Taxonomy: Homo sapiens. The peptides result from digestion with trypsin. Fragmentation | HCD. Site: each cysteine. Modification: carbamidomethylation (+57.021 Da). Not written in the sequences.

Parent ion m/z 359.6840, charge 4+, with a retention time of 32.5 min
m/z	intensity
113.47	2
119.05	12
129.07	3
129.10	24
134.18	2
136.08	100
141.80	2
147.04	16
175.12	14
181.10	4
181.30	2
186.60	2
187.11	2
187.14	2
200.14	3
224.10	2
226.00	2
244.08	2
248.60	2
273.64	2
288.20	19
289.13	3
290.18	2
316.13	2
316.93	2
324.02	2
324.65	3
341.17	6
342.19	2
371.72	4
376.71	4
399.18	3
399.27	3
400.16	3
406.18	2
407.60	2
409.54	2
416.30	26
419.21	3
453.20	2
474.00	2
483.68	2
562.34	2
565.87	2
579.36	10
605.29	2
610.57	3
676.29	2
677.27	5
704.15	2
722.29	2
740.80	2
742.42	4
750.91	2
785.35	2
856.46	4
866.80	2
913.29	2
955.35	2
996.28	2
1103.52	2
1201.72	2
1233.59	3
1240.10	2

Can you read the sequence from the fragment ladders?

Taking the precursor at m/z 359.6840 with its charge of 4+, we get a neutral mass of 1434.707 Da.

Start at 19.018 (water plus a proton) and follow the y series from the C-terminus:
y1 175.12: +156.10 = R
y2 288.20: +113.08 = L/I
y3 416.30: +128.10 = K
y4 579.36: +163.06 = Y
y5 742.42: +163.06 = Y
y6 856.46: +114.04 = N
Whole peptide (MH+) minus the last y ion: 579.25 = an unresolved gap

That gives <579.25>NYYKLR; these steps do not settle the rest. Mass does not tell L from I, so L stands for either.

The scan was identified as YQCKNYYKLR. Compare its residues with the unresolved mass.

579.25 = YQC[+57.0215]K (calculated 579.248)
Calculated mass 1434.708 Da; observed 1434.707 Da.

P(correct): 99%
Fragment assignments:
mz,ion
175.12,y1 +R
288.20,y2 +L
416.30,y3 +K
579.36,y4 +Y
290.18,y4(2+)
742.42,y5 +Y
371.72,y5(2+)
856.46,y6 +N
399.27,y3-17
200.14,y3-17(2+)
562.34,y4-17
676.29,b5-18
677.27,b5-17
289.13,internal CK
136.08,imm Y